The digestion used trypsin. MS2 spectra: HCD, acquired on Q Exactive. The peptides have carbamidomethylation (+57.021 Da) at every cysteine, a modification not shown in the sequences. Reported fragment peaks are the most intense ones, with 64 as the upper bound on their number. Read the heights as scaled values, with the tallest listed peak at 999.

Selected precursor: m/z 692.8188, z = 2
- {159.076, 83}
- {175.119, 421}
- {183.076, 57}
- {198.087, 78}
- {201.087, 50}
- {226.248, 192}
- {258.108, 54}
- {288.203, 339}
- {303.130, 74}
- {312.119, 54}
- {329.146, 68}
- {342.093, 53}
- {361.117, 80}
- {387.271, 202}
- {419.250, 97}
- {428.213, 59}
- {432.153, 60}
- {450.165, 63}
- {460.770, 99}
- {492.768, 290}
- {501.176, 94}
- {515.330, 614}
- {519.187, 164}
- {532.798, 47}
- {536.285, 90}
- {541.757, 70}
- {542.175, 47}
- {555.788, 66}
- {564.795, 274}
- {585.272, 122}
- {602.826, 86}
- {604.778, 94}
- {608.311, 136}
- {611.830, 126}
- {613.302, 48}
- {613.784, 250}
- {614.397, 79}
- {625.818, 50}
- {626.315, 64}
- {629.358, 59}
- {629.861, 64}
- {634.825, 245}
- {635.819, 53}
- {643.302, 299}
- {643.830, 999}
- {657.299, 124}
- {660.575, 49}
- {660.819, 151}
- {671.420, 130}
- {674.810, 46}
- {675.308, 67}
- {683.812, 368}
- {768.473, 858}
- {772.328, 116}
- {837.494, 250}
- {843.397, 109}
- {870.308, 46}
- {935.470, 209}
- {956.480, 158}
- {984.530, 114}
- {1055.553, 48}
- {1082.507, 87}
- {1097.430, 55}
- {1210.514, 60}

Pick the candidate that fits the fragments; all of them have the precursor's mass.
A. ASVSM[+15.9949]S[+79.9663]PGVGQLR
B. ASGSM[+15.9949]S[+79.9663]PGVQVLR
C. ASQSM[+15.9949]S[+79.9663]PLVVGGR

Selected: B, ASGSM[+15.9949]S[+79.9663]PGVQVLR. Series b and y, matched ions: 7 for A, 19 for B and 5 for C.

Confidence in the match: 99%
What each peak is: 175.119 y_1+, 288.203 y_2+, 387.271 y_3+, 515.330 y_4+, 614.397 y_5+, 671.420 y_6+, 768.473 y_7+, 935.470 y_8+, 1082.507 y_9+, 541.757 y_9++, 585.272 y_10++, 613.784 y_11++, 657.299 y_12++, 159.076 b_2+, 303.130 b_4+, 450.165 b_5+, 870.308 b_9+, 1097.430 b_11+, 1210.514 b_12+, 837.494 y_8-H3PO4+, 419.250 y_8-H3PO4++, 984.530 y_9-H3PO4+, 492.768 y_9-H3PO4++, 536.285 y_10-H3PO4++, 564.795 y_11-H3PO4++, 604.778 y_11-H2O++, 608.311 y_12-H3PO4++, 198.087 b_3-H2O+, 432.153 b_5-H2O+, 519.187 b_6-H3PO4+, 772.328 b_9-H3PO4+, 643.830 precursor-H3PO4++, 660.819 precursor-CH4SO++, 683.812 precursor-H2O++